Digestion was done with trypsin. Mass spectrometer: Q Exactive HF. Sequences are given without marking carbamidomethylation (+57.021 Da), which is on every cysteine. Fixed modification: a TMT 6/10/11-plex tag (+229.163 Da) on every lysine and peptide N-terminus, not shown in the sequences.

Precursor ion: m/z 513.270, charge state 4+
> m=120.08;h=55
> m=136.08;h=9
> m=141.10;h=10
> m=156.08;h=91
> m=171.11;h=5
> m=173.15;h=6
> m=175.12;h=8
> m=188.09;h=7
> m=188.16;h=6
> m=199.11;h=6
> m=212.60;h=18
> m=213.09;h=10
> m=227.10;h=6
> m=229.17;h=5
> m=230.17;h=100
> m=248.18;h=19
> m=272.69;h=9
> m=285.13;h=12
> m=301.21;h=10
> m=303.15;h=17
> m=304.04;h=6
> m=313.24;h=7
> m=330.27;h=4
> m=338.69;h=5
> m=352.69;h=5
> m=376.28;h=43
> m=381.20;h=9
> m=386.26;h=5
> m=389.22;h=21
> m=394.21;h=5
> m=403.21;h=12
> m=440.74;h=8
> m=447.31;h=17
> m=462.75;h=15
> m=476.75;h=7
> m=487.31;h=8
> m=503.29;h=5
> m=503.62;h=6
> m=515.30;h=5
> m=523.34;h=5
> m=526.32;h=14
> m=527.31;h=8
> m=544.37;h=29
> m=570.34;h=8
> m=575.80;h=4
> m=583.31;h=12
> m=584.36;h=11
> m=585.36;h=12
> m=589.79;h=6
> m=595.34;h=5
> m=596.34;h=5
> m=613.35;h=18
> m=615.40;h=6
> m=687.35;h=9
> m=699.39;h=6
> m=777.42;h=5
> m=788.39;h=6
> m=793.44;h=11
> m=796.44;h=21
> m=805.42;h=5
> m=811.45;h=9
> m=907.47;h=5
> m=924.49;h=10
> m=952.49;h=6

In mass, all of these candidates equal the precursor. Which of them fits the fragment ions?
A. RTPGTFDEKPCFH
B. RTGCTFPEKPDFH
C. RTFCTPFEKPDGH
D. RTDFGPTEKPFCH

The answer is RTGCTFPEKPDFH, option B. Compare the matched b and y ions: 4 for A, 9 for B, 1 for C and 1 for D.

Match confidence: 99%
Peak identities:
156.08  y1
303.15  y2
352.69  b4++
805.42  b5
403.21  b5++
952.49  b6
476.75  b6++
589.79  b8++
583.31  b11+++
285.13  y2-H2O
527.31  b3-NH3
687.35  b4-NH3
788.39  b5-NH3
394.21  b5-H2O++
777.42  a5
924.49  a6
570.34  internal-KPD
584.36  internal-PEK
699.39  internal-EKPD
796.44  internal-PEKPD
120.08  immonium F
230.17  cleaved tag